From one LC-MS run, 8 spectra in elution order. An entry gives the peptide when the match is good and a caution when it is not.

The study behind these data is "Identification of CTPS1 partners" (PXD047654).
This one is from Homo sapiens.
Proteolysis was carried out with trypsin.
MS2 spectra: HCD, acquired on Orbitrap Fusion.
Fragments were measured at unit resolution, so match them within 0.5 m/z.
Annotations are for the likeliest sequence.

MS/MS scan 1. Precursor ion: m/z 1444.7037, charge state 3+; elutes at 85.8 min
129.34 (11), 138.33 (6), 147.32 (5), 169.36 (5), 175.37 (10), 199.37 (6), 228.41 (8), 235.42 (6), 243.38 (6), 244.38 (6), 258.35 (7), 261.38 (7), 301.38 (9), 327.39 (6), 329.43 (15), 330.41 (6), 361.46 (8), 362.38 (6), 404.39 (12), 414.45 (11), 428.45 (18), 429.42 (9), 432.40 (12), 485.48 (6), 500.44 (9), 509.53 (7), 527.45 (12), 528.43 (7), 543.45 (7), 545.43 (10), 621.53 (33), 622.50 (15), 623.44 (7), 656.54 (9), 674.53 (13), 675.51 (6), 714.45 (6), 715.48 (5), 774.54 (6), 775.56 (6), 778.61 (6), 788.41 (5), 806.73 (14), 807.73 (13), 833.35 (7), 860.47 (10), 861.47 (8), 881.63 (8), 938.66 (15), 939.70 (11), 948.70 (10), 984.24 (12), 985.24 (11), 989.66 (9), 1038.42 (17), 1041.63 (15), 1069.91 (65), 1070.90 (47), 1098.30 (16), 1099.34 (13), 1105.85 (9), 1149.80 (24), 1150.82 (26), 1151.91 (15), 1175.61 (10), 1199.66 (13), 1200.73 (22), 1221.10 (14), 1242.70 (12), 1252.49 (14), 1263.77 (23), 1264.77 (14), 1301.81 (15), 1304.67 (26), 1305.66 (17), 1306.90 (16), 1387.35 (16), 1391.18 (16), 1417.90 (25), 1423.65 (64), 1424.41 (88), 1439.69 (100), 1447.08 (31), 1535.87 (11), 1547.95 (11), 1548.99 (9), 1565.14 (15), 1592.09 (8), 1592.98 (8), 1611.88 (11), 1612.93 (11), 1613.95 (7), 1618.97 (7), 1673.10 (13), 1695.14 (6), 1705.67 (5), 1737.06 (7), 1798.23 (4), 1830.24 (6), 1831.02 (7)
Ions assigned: {"361.46": "y3+", "621.53": "y5+", "881.63": "y7+", "938.66": "y8+", "1150.82": "y10+", "1041.63": "y17++", "1098.30": "y18++", "1565.14": "y27++", "1737.06": "y30++", "1830.24": "y31++", "175.37": "b2+", "432.40": "b5+", "545.43": "b6+", "674.53": "b7+", "860.47": "b8+", "989.66": "b9+", "1069.91": "b20++", "1592.09": "b28++", "243.38": "y2-NH3+", "301.38": "b4-H2O+", "414.45": "b5-H2O+", "656.54": "b7-H2O+", "1242.70": "b23-H2O++", "404.39": "a5+", "527.45": "b6-H2O+ or y9++", "622.50": "y5+ isotope", "675.51": "b7+ isotope", "939.70": "y8+ isotope", "1151.91": "y10+ isotope"}
Matches:
* SSSGLLEWESKSDALETLGFLNHYQM[+15.9949]KNPN[+0.9840]GPYPYTLK - 0.20
* SSSGLLEWESKSDALETLGFLNHYQM[+15.9949]KN[+0.9840]PNGPYPYTLK - 0.20
* SSSGLLEWESKSDALETLGFLNHYQ[+0.9840]M[+15.9949]KNPNGPYPYTLK - 0.15
* SSSGLLEWESKSDALETLGFLNHYQM[+15.9949]KNPNGPYPYTLK selected as M+1 - 0.15

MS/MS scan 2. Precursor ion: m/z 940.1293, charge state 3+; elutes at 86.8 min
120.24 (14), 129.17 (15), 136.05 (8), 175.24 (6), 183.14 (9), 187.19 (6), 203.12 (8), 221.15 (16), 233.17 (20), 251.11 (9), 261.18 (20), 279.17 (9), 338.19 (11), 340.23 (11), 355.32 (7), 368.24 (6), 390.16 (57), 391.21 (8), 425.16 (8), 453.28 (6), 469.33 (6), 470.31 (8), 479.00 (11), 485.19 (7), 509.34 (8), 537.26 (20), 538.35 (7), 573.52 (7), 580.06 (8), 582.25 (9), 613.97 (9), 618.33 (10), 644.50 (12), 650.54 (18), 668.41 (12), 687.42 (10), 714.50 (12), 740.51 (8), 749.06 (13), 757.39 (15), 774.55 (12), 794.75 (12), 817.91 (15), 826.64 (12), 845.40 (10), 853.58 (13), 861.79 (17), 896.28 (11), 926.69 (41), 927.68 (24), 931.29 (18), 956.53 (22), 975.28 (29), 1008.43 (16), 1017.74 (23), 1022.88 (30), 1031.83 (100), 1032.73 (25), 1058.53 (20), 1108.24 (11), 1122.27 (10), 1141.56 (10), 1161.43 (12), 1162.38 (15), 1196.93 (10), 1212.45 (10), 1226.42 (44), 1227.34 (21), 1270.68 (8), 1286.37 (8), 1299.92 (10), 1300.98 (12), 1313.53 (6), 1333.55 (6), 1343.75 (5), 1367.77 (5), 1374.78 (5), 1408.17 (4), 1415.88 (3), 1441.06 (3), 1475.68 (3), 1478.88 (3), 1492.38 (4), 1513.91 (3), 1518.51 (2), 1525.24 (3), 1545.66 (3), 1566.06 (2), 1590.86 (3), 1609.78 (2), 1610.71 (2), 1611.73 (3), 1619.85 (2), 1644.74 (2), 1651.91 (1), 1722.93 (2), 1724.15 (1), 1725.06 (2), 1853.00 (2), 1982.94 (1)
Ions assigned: {"221.15": "y2+", "368.24": "y3+", "757.39": "y6+", "338.19": "b3+", "485.19": "b4+", "740.51": "b6+", "956.53": "b8+", "479.00": "b8++", "1141.56": "b10+", "1270.68": "b11+", "1367.77": "b12+", "749.06": "b13++", "1609.78": "b14+", "1722.93": "b15+", "926.69": "b16++", "618.33": "b16+++", "975.28": "b17++", "650.54": "b17+++", "1031.83": "b18++", "1226.42": "b21++", "817.91": "b21+++", "1299.92": "b22++", "203.12": "y2-H2O+", "183.14": "b2-H2O+", "1478.88": "b13-H2O+", "1022.88": "b18-H2O++", "120.24": "imm F", "136.05": "imm Y", "1610.71": "b14+ isotope"}
Matches:
* EAHFVRTN[+0.9840]GKEPELLEPIPYEFMA - 0.95
Share of listed intensity explained: 40%; Source protein: Large ribosomal subunit protein eL21 (RPL21, P46778); Residues: 137-160; Protein's organism: Homo sapiens; Order not shown by the fragments: E1-H3, V5-R6, T7-N8, G9-K10, P19-E21, M23-A24

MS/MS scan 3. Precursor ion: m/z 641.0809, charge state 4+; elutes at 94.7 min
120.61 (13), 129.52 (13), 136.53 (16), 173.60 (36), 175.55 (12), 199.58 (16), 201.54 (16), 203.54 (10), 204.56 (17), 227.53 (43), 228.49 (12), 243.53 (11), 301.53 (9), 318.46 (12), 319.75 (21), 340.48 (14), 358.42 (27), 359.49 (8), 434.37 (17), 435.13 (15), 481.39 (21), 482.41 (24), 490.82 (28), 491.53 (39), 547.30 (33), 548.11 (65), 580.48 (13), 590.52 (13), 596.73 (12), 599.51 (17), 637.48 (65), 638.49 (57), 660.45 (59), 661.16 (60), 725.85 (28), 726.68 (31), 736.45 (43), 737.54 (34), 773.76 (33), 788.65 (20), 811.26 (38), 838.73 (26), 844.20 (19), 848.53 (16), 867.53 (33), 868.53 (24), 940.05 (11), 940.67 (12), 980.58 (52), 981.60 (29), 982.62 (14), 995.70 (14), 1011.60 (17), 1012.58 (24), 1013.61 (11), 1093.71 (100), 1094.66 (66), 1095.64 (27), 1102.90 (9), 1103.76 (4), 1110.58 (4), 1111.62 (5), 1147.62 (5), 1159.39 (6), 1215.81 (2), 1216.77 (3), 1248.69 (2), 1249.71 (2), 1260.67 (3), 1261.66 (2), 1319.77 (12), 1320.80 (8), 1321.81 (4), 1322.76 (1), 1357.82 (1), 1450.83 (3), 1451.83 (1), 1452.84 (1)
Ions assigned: {"481.39": "y4+", "580.48": "y5+", "637.48": "y6+", "736.45": "y7+", "1011.60": "y10+", "1110.58": "y11+", "980.58": "b8+", "490.82": "b8++", "1093.71": "b9+", "1319.77": "b11+", "660.45": "b11++", "1450.83": "b12+", "434.37": "b7++ or y8++", "838.73": "b15-H2O++ or y16-H2O++", "867.53": "y8+ or b7+", "981.60": "b8+ isotope", "1094.66": "b9+ isotope", "1320.80": "b11+ isotope", "1451.83": "b12+ isotope"}
Matches:
* THLRDMIILPEMVGSMVGVYNGK selected as M+1 - 0.60
* THLRDMIILPEMVGSMVGVYN[+0.9840]GK - 0.20

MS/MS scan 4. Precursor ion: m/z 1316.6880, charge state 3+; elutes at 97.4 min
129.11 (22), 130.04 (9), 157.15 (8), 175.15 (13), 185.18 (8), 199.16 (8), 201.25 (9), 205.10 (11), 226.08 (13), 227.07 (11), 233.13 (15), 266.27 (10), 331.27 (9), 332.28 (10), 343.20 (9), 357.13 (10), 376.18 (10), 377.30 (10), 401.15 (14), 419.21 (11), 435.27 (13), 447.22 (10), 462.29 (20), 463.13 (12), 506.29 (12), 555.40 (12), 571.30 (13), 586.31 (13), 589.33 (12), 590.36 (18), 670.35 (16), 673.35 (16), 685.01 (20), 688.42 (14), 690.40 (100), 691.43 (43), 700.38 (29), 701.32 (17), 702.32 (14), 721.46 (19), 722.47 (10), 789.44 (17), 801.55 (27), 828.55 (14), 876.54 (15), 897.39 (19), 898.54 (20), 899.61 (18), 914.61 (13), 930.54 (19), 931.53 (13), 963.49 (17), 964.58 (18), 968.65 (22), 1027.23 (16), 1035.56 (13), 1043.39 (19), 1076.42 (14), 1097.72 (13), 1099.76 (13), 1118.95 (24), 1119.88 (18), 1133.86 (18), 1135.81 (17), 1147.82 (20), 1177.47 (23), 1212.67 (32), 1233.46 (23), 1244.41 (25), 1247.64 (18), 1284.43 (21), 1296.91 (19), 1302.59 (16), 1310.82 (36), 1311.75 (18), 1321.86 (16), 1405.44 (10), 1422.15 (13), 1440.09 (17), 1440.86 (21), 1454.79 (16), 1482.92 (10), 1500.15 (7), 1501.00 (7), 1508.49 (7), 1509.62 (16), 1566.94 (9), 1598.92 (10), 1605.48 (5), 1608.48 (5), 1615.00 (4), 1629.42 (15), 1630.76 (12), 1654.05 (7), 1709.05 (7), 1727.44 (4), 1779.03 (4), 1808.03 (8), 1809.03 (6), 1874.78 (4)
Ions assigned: {"435.27": "y4+", "506.29": "y5+", "690.40": "y7+", "789.44": "y8+", "876.54": "y9+", "963.49": "y10+", "1076.42": "y11+", "1482.92": "y15+", "968.65": "y19++", "233.13": "b2+", "332.28": "b3+", "419.21": "b4+", "589.33": "b6+", "688.42": "b7+", "930.54": "b9+", "685.01": "b13++", "1654.05": "b16+", "129.11": "y1-H2O+", "331.27": "y3-NH3+", "673.35": "y7-NH3+", "401.15": "b4-H2O+", "670.35": "b7-H2O+", "205.10": "a2+", "571.30": "b6-H2O+ or b11++", "1118.95": "b21++ or b32+++", "691.43": "y7+ isotope", "931.53": "b9+ isotope"}
Matches:
* TMVSLGVKNPLLDLTALEDKPLDEGYGISSVPSASNSK selected as M+2 - 0.98
Share of listed intensity explained: 33%; Source protein: General transcription factor IIH subunit 1 (GTF2H1, P32780); Residues: 256-293; Protein's organism: Homo sapiens; Order not shown by the fragments: T1-M2, L5-G6, K8-N9, P10-D13, L14-A16, L17-D19, K20-D23, E24-G27, P32-S33, S35-K38

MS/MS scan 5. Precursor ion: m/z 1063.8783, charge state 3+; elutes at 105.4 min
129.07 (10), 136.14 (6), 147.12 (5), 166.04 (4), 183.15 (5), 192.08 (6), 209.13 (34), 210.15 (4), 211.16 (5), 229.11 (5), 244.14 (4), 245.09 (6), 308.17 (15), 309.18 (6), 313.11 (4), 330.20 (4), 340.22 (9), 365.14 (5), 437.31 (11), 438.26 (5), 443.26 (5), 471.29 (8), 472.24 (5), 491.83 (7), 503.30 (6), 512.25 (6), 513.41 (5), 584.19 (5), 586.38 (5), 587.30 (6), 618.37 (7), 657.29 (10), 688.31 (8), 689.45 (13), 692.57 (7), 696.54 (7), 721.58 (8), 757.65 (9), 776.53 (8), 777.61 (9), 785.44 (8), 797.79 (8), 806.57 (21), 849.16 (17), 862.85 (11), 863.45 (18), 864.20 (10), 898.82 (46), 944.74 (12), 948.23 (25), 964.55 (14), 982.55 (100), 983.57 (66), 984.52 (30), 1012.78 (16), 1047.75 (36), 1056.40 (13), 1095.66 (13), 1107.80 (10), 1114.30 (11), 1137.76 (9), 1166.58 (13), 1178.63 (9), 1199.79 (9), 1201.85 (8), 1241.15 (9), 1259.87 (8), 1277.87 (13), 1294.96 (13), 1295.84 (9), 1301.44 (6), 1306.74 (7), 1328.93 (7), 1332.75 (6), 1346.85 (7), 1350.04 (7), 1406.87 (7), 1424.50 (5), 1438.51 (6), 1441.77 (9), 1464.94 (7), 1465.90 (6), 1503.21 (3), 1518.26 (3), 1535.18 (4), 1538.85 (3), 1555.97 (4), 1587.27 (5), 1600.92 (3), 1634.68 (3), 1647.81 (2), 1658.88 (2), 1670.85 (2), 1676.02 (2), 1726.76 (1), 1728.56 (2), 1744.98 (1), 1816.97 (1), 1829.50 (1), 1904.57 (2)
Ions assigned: {"147.12": "y1+", "365.14": "y3+", "183.15": "y3++", "512.25": "y4+", "443.26": "y7++", "982.55": "y8+", "491.83": "y8++", "1095.66": "y9+", "1166.58": "y10+", "1294.96": "y11+", "1464.94": "y13+", "1259.87": "y23++", "209.13": "b2+", "308.17": "b3+", "437.31": "b4+", "785.44": "b7+", "1441.77": "b13+", "721.58": "b13++", "806.57": "b15++", "862.85": "b16++", "898.82": "b17++", "948.23": "b18++", "1047.75": "b20++", "129.07": "y1-H2O+", "964.55": "y8-H2O+", "797.79": "b15-H2O++ or b15-NH3++", "136.14": "imm Y", "983.57": "y8+ isotope", "1295.84": "y11+ isotope", "1465.90": "y13+ isotope"}
Matches:
* AHVESFNYAVHEGLGLAVQAIPPFEFAFK selected as M+1 - 0.98
Share of listed intensity explained: 53%; Source protein: DNA-directed RNA polymerase I subunit RPA2 (POLR1B, Q9H9Y6); Residues: 41-69; Protein's organism: Homo sapiens; Order not shown by the fragments: A1-H2, S5-F6, Y8-G13, L14-G15, P23-E25, A27-F28

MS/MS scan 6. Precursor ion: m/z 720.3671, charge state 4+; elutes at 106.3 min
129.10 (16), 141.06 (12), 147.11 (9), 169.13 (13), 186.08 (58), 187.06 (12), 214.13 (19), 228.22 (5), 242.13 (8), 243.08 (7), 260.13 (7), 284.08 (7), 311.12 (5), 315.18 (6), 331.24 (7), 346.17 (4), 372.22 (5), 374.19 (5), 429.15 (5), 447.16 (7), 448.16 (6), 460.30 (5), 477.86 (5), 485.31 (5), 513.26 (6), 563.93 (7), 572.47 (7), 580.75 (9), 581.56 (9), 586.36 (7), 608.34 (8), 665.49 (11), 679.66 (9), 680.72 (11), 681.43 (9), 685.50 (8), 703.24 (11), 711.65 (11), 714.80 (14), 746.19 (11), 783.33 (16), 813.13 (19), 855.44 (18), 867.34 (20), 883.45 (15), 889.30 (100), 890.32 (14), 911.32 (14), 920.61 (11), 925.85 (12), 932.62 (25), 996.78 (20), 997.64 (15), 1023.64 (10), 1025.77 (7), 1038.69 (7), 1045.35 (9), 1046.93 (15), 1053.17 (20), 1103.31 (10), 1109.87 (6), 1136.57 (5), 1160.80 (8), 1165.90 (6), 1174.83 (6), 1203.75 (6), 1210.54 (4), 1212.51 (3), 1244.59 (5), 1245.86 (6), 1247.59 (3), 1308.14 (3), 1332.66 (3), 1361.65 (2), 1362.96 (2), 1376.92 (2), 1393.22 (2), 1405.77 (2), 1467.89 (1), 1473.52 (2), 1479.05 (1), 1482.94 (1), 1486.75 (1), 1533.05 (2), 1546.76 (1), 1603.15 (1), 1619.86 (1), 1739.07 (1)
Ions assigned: {"147.11": "y1+", "260.13": "y2+", "331.24": "y3+", "460.30": "y4+", "920.61": "y8+", "1023.64": "y9+", "1160.80": "y10+", "580.75": "y10++", "1247.59": "y11+", "1361.65": "y12+", "681.43": "y12++", "746.19": "y13++", "1619.86": "y14+", "867.34": "y15++", "932.62": "y16++", "996.78": "y17++", "1053.17": "y18++", "1109.87": "y19++", "783.33": "y20+++", "855.44": "y22+++", "1332.66": "y23++", "214.13": "b2+", "315.18": "b3+", "1103.31": "b19++", "911.32": "b24+++", "129.10": "y1-H2O+", "242.13": "y2-H2O+", "513.26": "b5-H2O+", "685.50": "b12-H2O++", "186.08": "a2+", "374.19": "a4+"}
Matches:
* NVTSEEILKMIEENSHCTFVIEALK selected as M+1 - 0.99
Share of listed intensity explained: 44%; Source protein: DNA-directed RNA polymerase I subunit RPA49 (POLR1E, Q9GZS1); Residues: 237-261; Protein's organism: Homo sapiens; Order not shown by the fragments: N1-V2, S4-E5, T18-F19, V20-I21

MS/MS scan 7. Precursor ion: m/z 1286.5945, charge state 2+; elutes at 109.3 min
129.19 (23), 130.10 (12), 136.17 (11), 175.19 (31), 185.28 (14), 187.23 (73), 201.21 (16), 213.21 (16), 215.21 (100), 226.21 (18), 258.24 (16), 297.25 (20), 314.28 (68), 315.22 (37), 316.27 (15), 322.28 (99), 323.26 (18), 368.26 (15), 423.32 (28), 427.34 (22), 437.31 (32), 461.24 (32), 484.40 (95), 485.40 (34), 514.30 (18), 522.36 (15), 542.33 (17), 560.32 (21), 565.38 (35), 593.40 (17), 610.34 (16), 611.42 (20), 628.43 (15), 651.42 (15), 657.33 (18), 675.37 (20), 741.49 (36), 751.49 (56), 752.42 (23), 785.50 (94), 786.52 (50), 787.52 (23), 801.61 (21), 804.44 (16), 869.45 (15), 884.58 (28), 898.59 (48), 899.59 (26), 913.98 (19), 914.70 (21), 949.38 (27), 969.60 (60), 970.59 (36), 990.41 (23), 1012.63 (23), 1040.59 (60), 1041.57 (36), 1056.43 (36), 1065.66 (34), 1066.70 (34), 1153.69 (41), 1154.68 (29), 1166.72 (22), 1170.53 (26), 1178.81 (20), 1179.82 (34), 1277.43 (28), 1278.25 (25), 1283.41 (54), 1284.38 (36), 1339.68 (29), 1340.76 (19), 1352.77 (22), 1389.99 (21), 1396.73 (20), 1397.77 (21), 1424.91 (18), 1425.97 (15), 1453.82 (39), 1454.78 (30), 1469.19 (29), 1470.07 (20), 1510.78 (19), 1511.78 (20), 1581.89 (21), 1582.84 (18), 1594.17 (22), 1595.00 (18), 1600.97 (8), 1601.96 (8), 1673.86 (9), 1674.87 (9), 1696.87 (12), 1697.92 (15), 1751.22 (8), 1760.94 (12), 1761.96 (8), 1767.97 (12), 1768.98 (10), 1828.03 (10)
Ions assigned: {"175.19": "y1+", "322.28": "y2+", "437.31": "y3+", "565.38": "y4+", "751.49": "y5+", "898.59": "y6+", "969.60": "y7+", "1040.59": "y8+", "1153.69": "y9+", "1339.68": "y10+", "1396.73": "y11+", "1453.82": "y12+", "1581.89": "y13+", "1696.87": "y14+", "1767.97": "y15+", "884.58": "y15++", "215.21": "b2+", "316.27": "b3+", "560.32": "b5+", "675.37": "b6+", "804.44": "b7+", "990.41": "b9+", "1673.86": "b16+", "542.33": "b5-H2O+", "657.33": "b6-H2O+", "187.23": "a2+", "1277.43": "precursor-H2O++", "752.42": "y5+ isotope", "899.59": "y6+ isotope", "970.59": "y7+ isotope", "1041.57": "y8+ isotope", "1154.68": "y9+ isotope", "1340.76": "y10+ isotope", "1397.77": "y11+ isotope", "1454.78": "y12+ isotope", "1582.84": "y13+ isotope", "1674.87": "b16+ isotope", "1697.92": "y14+ isotope", "1768.98": "y15+ isotope"}
Matches:
* TLTDEDEADQGGWLAAFWKDFR selected as M+1 - 0.99
Share of listed intensity explained: 45%; Source protein: RNA cytidine acetyltransferase (NAT10, Q9H0A0); Residues: 751-772; Protein's organism: Homo sapiens; Order not shown by the fragments: T1-L2, D4-E5

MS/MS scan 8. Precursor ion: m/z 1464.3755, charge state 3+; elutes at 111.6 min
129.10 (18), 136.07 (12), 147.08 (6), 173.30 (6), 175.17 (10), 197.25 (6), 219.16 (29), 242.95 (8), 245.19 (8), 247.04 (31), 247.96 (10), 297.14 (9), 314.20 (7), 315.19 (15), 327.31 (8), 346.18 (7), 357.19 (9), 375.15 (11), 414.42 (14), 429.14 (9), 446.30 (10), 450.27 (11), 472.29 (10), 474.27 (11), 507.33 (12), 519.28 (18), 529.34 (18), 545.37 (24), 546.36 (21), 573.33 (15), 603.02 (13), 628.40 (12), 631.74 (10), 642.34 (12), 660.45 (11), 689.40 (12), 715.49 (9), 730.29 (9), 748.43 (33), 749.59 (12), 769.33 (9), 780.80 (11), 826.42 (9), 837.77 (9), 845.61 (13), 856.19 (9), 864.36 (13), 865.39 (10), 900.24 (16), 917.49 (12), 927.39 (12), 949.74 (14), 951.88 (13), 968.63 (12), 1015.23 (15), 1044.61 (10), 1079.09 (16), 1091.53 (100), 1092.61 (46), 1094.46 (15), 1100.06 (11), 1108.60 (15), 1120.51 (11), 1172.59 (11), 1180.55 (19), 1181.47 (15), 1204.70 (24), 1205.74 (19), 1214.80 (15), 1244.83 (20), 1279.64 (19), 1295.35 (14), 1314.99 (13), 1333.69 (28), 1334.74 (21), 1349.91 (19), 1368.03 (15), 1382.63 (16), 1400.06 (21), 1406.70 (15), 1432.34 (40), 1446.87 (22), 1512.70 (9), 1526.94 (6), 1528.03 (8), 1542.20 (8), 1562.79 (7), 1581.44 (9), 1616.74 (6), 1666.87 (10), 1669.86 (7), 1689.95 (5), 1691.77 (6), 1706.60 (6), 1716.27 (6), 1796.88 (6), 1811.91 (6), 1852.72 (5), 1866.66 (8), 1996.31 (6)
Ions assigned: {"175.17": "y1+", "519.28": "y4+", "748.43": "y6+", "1091.53": "y9+", "1204.70": "y10+", "603.02": "y10++", "1333.69": "y11+", "845.61": "y14++", "247.04": "b2+", "346.18": "b3+", "573.33": "b6+", "660.45": "b7+", "642.34": "b7-H2O+", "1669.86": "b16-H2O+", "219.16": "a2+", "545.37": "a6+", "136.07": "imm Y", "749.59": "y6+ isotope", "1205.74": "y10+ isotope", "1334.74": "y11+ isotope"}
Matches:
* VFVGGLSPDTSEEQIKEYFGAFGEIENIELPMDTKTNER selected as M+1 - 0.90
Share of listed intensity explained: 31%; Source protein: Heterogeneous nuclear ribonucleoprotein D-like (HNRNPDL, O14979); Residues: 235-273; Protein's organism: Homo sapiens; Order not shown by the fragments: V1-F2, G4-L6, P8-I25, E26-I28, P31-D33, T34-K35, T36-E38